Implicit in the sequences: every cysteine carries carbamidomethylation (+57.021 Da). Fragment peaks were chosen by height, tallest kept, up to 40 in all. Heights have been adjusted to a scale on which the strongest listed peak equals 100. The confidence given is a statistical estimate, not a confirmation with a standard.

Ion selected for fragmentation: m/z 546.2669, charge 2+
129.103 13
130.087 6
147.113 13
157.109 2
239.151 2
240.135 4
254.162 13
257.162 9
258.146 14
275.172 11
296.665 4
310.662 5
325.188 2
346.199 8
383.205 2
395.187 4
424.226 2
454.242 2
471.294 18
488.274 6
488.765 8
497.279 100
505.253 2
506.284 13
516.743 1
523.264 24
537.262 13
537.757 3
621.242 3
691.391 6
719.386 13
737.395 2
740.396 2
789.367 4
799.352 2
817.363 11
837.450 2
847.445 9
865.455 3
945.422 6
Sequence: RPEAS[+79.9663]PVQK
Confidence in the match: 0.99
PTMs: phosphorylation on S5
Theoretical neutral mass: 1090.5172 Da
Precursor error: +1.9 ppm
Intensity explained: 82%
Cleavages seen: 6 of 8
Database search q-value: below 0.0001
Protein: MAP7 domain-containing protein 1 (MAP7D1, Q3KQU3)
Residues: 406-414
Protein's organism: Homo sapiens
Observed mass: 1090.519 Da
Marked peaks: 147.113 y1, 275.172 y2, 471.294 y4, 254.162 b2, 383.205 b3, 454.242 b4, 621.242 b5, 817.363 b7, 945.422 b8, 129.103 y1-H2O, 130.087 y1-NH3, 257.162 y2-H2O, 258.146 y2-NH3, 740.396 y7-H3PO4, 837.450 y8-H3PO4, 523.264 b5-H3PO4, 310.662 b6-H3PO4 2+, 719.386 b7-H3PO4, 799.352 b7-H2O, 847.445 b8-H3PO4, 424.226 b8-H3PO4 2+, 789.367 a7, 497.279 precursor-H3PO4 2+, 537.262 precursor-H2O 2+, 537.757 precursor-NH3 2+, 325.188 int(PVQ)

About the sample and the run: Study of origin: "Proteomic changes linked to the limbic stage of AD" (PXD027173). Taxonomy: Homo sapiens. Conditions of this sample: material: brain tissue, perirhinal cortex; clinical group: Alzheimer's disease (Braak stage III-IV); extract: Fe(III)-IMAC phosphopeptide enrichment. The digest was prepared with trypsin. Mass spectrometer Q Exactive HF, fragmentation HCD.